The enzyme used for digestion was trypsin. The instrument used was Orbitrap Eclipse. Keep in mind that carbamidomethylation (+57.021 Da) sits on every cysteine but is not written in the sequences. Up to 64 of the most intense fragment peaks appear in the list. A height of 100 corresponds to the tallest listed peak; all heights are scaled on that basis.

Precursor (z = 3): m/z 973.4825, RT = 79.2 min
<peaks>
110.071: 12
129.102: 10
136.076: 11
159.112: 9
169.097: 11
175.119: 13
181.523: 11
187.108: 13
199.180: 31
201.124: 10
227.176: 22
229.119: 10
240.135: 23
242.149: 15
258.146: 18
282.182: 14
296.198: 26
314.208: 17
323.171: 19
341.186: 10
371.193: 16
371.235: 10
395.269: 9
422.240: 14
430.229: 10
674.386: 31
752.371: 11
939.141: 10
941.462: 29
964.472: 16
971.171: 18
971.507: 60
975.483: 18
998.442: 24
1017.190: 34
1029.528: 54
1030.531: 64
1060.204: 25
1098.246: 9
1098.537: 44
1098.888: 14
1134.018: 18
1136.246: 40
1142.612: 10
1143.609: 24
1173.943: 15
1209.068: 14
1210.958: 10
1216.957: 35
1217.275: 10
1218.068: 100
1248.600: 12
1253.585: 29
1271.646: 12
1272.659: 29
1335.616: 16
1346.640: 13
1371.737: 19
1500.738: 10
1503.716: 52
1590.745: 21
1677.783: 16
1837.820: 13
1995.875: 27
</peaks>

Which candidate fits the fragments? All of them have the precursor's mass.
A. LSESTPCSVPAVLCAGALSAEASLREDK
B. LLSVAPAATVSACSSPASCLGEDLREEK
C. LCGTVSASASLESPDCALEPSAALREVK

Candidate B. Compare the matched b and y ions: 1 for A, 17 for B and 0 for C.

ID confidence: 99%
Explained peaks: [(674.386, "y5"), (975.483, "y8"), (1248.600, "y10"), (1335.616, "y11"), (1503.716, "y13"), (752.371, "y13^2+"), (1590.745, "y14"), (1677.783, "y15"), (1837.820, "y16"), (1995.875, "y18"), (998.442, "y18^2+"), (1134.018, "y21^2+"), (1218.068, "y23^2+"), (1253.585, "y24^2+"), (1346.640, "y26^2+"), (227.176, "b2"), (314.208, "b3"), (129.102, "y1-H2O"), (258.146, "y2-H2O"), (1209.068, "y23-H2O^2+"), (296.198, "b3-H2O"), (395.269, "b4-H2O"), (199.180, "a2"), (240.135, "int. APA"), (341.186, "int. PAAT")]